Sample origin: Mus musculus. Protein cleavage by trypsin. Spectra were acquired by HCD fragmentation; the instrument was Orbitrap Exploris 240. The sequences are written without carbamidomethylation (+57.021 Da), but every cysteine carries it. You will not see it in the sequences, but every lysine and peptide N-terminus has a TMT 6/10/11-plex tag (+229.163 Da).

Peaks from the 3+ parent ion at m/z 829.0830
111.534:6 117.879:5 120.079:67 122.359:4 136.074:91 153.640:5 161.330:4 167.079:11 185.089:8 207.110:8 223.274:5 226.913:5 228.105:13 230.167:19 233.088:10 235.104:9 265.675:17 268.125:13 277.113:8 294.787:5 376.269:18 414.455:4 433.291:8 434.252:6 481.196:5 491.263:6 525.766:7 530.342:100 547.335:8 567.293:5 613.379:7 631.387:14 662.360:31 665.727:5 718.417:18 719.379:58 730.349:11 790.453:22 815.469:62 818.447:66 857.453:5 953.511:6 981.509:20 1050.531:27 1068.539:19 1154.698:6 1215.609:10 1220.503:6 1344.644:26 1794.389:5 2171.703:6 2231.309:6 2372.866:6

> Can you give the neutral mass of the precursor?
2484.227 Da, where the mass equals 3 times (m/z − 1.00728).

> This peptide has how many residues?
18 residues long.

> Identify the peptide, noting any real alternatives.
GFLDGVYSFEYYPSTPGK - 99%

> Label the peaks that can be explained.
- 120.079: imm(F)
- 136.074: imm(Y)
- 167.079: int(PS-H2O)
- 185.089: int(PS)
- 207.110: int(SF-CO)
- 230.167: cleaved tag
- 235.104: int(SF)
- 265.675: y3++
- 277.113: int(FE)
- 376.269: y1+
- 433.291: y2+
- 434.252: b2+
- 530.342: y3+
- 547.335: b3+
- 613.379: y4-H2O+
- 631.387: y4+
- 662.360: b4+
- 718.417: y5+
- 719.379: b5+
- 790.453: a6+
- 815.469: y6+
- 818.447: b6+
- 953.511: a7+
- 981.509: b7+
- 1050.531: b8-H2O+
- 1068.539: b8+
- 1215.609: b9+
- 1344.644: b10+

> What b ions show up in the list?
b2, b3, b4, b5, b6, b7, b8, b9 and b10.

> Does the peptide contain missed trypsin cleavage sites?
Count: 0.

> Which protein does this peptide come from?
Filamin-B (Flnb, Q80X90), residues 505 to 522.

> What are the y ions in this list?
y1, y2, y3, y4, y5 and y6.